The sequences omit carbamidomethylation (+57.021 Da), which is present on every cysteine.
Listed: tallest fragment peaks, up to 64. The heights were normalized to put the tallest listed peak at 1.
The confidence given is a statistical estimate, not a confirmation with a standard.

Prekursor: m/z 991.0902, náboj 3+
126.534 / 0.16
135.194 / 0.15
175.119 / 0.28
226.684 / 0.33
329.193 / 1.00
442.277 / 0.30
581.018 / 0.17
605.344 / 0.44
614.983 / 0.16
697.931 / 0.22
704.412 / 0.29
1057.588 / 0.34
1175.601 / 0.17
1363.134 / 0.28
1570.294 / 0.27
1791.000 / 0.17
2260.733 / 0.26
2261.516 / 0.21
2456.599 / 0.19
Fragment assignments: y1 +R at 175.119, y3 +PG at 329.193, y4 +L at 442.277, y5 +Y at 605.344, y6 +V at 704.412, y10 at 1057.588
Possible peptides:
  TCETGEPM[Oxidation]EAESGDTSSEGPAQVYLPGR: 0.60
Measured neutral mass: 2970.249 Da

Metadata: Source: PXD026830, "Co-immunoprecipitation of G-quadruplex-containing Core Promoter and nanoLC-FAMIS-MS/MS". This sample is of Homo sapiens origin. Experimental condition: strain: HEK293T; material: nuclear extract; extract: pull-down with biotinylated G4-containing core promoter DNA; treatment: TMPyP4; dose: 20 µM. Digestion of the proteins employed trypsin. Spectra from Orbitrap Exploris 480, fragmentation method HCD.